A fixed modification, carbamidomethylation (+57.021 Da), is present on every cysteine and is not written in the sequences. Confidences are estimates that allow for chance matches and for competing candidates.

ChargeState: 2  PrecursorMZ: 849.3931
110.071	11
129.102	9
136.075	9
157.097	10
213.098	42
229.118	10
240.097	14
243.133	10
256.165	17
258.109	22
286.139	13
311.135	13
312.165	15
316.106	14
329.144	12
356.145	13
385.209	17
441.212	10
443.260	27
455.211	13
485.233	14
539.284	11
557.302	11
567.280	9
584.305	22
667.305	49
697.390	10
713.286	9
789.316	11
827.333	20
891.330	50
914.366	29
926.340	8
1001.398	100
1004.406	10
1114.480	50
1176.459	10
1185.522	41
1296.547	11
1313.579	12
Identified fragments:
| m/z | ion |
|---|---|
| 213.098 | y2 |
| 312.165 | y3 |
| 441.212 | y4 |
| 667.305 | y6 |
| 827.333 | y7 |
| 914.366 | y8 |
| 1001.398 | y9 |
| 1114.480 | y10 |
| 1185.522 | y11 |
| 1313.579 | y12 |
| 157.097 | b2 |
| 256.165 | b3 |
| 385.209 | b4 |
| 584.305 | b6 |
| 697.390 | b7 |
| 1296.547 | y12-NH3 |
| 567.280 | b6-NH3 |
| 129.102 | a2 |
| 229.118 | internal-VE |
| 240.097 | internal-EQ-H2O |
| 258.109 | internal-EQ |
| 286.139 | internal-GVE |
| 311.135 | internal-EQA-H2O |
| 329.144 | internal-EQA |
| 356.145 | internal-PEE |
| 455.211 | internal-PEEV |
| 110.071 | Imm-H |
Best hit: VGVEQAISSCPEEVHG
Probability correct: 99%
Alternative assignments: none
Molecular formula: C70H112N20O27S
Precursor error: -0.6 ppm
Share of listed intensity explained: 75%
Bond coverage: 12 of 15
Precursor neutral mass: 1696.772 Da
Termini: one end was not made by the enzyme
Stretches of unproven order: V1-G2, P11-E12, H15-G16

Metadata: Sample details: run type: standard; material: synthetic tryptic peptide pool. The instrument was Orbitrap Fusion ETD, and the fragmentation method was HCD. The sample consists of synthetic peptides.